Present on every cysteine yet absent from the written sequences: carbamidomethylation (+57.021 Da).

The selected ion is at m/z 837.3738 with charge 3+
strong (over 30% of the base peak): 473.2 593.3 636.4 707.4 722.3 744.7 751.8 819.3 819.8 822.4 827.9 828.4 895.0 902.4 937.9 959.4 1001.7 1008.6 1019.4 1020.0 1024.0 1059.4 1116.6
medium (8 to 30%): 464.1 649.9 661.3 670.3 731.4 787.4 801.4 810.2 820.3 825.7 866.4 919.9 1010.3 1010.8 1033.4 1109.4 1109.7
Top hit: DYNAEEGGTVEHVTWDAYGLQR
Assignment confidence: 0.99
Other contenders: none
Elemental formula: C109H156N30O39; Monoisotopic mass: 2509.1146 Da; Precursor error: -6.0 ppm; Backbone bonds with an ion: 13 of 21; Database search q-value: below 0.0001; Order taken from the database: D1-Y2, G8-T9, V10-V13, G19-R22
Ions assigned: 464.1 (b4) | 473.2 (y4) | 593.3 (b5) | 636.4 (y5) | 707.4 (y6) | 722.3 (b6) | 744.7 (y20+++) | 751.8 (b14++) | 787.4 (y13++) | 819.3 (b8-NH3) | 822.4 (y7) | 866.4 (y15++) | 895.0 (y16++) | 902.4 (b16++) | 937.9 (b17++) | 959.4 (y17++) | 1008.6 (y8) | 1019.4 (b18++) | 1024.0 (y18++) | 1059.4 (y19++) | 1109.7 (y9) | 1116.6 (y20++)

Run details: The sample was sourced from Prymnesium parvum. Sample conditions: strain: 12B1; material: lyophilized cell pellet; extract: tryptic peptides (urea/SDS lysate). The protease used was trypsin. Spectra were recorded on Orbitrap Fusion using CID fragmentation. Low-resolution MS/MS; allow 0.5 m/z on fragment masses.